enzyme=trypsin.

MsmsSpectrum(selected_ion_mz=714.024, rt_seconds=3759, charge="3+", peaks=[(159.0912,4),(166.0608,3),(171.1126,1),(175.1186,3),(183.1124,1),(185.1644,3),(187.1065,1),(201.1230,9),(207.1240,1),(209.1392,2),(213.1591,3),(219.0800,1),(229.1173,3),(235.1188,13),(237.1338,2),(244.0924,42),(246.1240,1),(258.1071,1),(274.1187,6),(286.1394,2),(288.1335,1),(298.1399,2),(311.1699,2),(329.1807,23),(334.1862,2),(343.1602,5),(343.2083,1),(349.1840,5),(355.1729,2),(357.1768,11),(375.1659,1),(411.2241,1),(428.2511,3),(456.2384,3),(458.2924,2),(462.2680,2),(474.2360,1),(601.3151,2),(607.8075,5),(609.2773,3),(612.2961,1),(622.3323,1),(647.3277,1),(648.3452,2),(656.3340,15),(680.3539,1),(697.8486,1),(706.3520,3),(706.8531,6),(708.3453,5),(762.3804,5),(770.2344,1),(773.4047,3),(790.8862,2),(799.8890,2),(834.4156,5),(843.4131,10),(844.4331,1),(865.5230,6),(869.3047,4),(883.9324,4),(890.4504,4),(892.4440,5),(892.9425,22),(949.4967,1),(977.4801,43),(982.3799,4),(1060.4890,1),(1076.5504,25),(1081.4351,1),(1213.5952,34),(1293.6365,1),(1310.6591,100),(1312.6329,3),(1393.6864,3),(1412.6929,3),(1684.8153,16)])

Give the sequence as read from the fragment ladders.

Precursor: m/z 714.024; charge: 3+; neutral mass: 2139.050 Da.

y ions in order from the C-terminus, measured from water plus a proton (19.018):
y1 175.1186: +156.1008 = R
y3 349.1840: +174.0654 = tentatively S + S
y4 462.2680: +113.0840 = L/I
y5 648.3452: +186.0772 = W
y6 762.3804: +114.0352 = N
y7 890.4504: +128.0700 = Q
y8 977.4801: +87.0297 = S
y9 1076.5504: +99.0703 = V
y10 1213.5952: +137.0448 = H
y11 1310.6591: +97.0639 = P
y? 1684.8153: +374.1562 = a stretch that the mass alone does not identify
Subtracting the last y ion from MH+: 455.24 = a stretch that the mass alone does not identify

b ions, from the N-terminus, starting at a proton (1.007):
b? 244.0924: +243.0851 = a gap that could be D + Q, or E + N, or G + W
b? 357.1768: +113.0844 = L/I
b? 456.2384: +99.0616 = V

These steps get as far as [243.0851 Da]LV[374.1562 Da]PHVSQNWL[174.0654 Da]R, leaving the gaps open. Mass does not tell L from I, so L stands for either.

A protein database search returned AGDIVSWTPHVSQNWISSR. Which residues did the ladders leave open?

243.0851 Da is AGD, whose residues add up to 243.086.
374.1562 Da is SWT, whose residues add up to 374.159.
174.0654 Da is SS, whose residues add up to 174.064.
The whole peptide comes to 2139.050 Da, against 2139.050 measured.

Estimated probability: 99%
Peak assignments: 159.0912 imm(W) | 175.1186 y1 | 183.1124 internal-IS-H2O | 185.1644 internal-IV-CO | 187.1065 internal-VS | 201.1230 internal-IS | 207.1240 internal-PH-CO | 209.1392 internal-HV-CO | 213.1591 internal-IV | 229.1173 internal-DI | 235.1188 internal-PH | 237.1338 internal-HV | 244.0924 b3 | 246.1240 internal-SW-CO | 274.1187 internal-SW | 286.1394 internal-GDI | 288.1335 internal-WT | 329.1807 a4 | 334.1862 internal-PHV | 349.1840 y3 | 357.1768 b4 | 375.1659 internal-SWT | 428.2511 a5 | 456.2384 b5 | 462.2680 y4 | 474.2360 internal-VSWT | 647.3277 y11-NH3 2+ | 648.3452 y5 | 697.8486 y12-NH3 2+ | 706.3520 y12 2+ | 708.3453 p-NH3 3+ | 762.3804 y6 | 790.8862 y13-NH3 2+ | 883.9324 y15-NH3 2+ | 890.4504 y7 | 892.4440 y15 2+ | 977.4801 y8 | 1076.5504 y9 | 1213.5952 y10 | 1293.6365 y11-NH3 | 1310.6591 y11 | 1393.6864 y12-H2O | 1684.8153 y14